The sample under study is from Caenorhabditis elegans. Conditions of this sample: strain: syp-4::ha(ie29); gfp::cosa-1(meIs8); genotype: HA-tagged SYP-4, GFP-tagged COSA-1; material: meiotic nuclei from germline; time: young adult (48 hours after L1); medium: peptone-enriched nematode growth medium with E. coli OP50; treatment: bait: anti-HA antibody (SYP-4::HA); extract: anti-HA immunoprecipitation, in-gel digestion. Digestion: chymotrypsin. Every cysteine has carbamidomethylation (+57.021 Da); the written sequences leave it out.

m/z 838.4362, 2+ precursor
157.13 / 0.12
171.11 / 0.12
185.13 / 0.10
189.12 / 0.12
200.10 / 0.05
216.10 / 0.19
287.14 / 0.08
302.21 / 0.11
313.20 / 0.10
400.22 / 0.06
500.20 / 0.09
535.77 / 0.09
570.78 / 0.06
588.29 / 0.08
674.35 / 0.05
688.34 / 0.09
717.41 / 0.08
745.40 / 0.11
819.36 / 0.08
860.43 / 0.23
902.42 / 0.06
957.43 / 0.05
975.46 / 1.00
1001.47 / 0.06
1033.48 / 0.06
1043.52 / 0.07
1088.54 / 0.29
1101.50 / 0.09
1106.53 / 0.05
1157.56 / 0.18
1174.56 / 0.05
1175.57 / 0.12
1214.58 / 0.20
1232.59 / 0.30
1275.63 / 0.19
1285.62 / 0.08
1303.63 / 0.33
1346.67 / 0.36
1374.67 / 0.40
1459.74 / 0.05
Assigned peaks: 189.12 -> y2, 302.21 -> y3, 313.20 -> b3, 745.40 -> b7, 860.43 -> b8, 975.46 -> b9, 1088.54 -> b10, 1175.57 -> b11, 588.29 -> b11 2+, 1232.59 -> b12, 1303.63 -> b13, 1374.67 -> b14, 171.11 -> y2-H2O, 535.77 -> b10-H2O 2+, 1157.56 -> b11-H2O, 1214.58 -> b12-H2O, 1285.62 -> b13-H2O, 717.41 -> a7, 1275.63 -> a13, 1346.67 -> a14, 157.13 -> internal-AI-CO, 185.13 -> internal-AI, 200.10 -> internal-GAA, 216.10 -> internal-SGA, 287.14 -> internal-SGAA, 500.20 -> internal-PTADD
Peptide: GVRYPTADDLSGAAIGL, very high, 99%
Mods: none; Molecular formula: C73H118N20O25; Error: +0.1 ppm; Intensity explained: 85%; Cleavages seen: 10 of 16; Observed mass: 1674.858 Da; Order taken from the database: G1-R3, Y4-A7, G16-L17